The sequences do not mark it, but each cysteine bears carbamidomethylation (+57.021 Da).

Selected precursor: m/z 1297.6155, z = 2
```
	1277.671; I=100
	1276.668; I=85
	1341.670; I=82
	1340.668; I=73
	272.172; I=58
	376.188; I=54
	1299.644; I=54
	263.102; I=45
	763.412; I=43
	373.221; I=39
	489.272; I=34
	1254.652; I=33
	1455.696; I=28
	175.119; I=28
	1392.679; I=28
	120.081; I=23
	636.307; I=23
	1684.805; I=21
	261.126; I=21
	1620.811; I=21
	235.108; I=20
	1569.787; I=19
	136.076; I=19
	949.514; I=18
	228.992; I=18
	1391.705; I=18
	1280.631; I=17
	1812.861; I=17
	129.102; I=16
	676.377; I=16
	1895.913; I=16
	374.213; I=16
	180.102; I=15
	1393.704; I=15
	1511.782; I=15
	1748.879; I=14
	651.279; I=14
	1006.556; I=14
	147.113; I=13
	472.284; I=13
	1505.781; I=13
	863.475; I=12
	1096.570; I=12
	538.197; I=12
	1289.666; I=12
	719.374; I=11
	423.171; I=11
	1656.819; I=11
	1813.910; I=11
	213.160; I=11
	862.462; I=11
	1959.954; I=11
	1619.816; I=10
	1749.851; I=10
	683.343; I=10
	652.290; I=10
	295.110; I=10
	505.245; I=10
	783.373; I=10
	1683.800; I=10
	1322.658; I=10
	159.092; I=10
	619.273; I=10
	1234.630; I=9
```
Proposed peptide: DFLLM[Oxidation]FQDLDPM[Oxidation]FSVSGFVTPR (firm, 99%)
Modifications: oxidation on M5 and oxidation on M12; Precursor mass error: -2.6 ppm; Matched intensity: 61%; Measured neutral mass: 2593.216 Da; Order not shown by the fragments: D1-F2, D8-L9, P11-M12, S14-V15, G17-F18
Labelled peaks: 120.081 (immonium F); 175.119 (y1); 235.108 (a2); 263.102 (b2); 272.172 (y2); 373.221 (y3); 374.213 (int LLM[Oxidation]); 376.188 (b3); 423.171 (int M[Oxidation]FQ); 472.284 (y4); 489.272 (b4); 538.197 (int M[Oxidation]FQD); 636.307 (b5); 676.377 (y6); 719.374 (b6-CH4SO); 763.412 (y7); 783.373 (b6); 949.514 (y9); 1096.570 (y10); 1276.668 (y12-CH4SO); 1277.671 (y12-CH4SO M+1); 1322.658 (y12-H2O); 1340.668 (y12); 1341.670 (y12 M+1); 1391.705 (y13-CH4SO); 1455.696 (y13); 1619.816 (y15-CH4SO); 1683.800 (y15)

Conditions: Peptides were generated by digestion with trypsin. Instrument and fragmentation method: Orbitrap Exploris 480, HCD.